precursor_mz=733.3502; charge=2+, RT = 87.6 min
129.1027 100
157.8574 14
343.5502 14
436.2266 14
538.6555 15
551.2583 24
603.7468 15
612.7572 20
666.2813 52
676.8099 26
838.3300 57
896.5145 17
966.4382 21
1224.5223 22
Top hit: LKEEKGDN[+0.9840]DNFR (prob. 98%)
Formula: C61H96N18O24; Share of listed intensity explained: 61%; Protein match: Urease subunit beta (ureB, P69996); Location: 390-401; Residues the ladder does not order: G6-D7, N10-R12
Peak assignments: 436.2266 -> y3 | 551.2583 -> y4 | 603.7468 -> y10-H2O²⁺ | 612.7572 -> y10²⁺ | 666.2813 -> y5 | 676.8099 -> y11²⁺ | 838.3300 -> y7 | 966.4382 -> y8 | 1224.5223 -> y10

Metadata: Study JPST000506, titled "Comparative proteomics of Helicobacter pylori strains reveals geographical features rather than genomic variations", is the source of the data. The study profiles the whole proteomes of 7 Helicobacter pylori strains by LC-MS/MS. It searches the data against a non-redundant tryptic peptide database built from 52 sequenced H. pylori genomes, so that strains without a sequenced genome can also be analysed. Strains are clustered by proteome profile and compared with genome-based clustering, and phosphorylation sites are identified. Recorded for this sample: organism: Helicobacter pylori. Proteolytic enzyme: trypsin.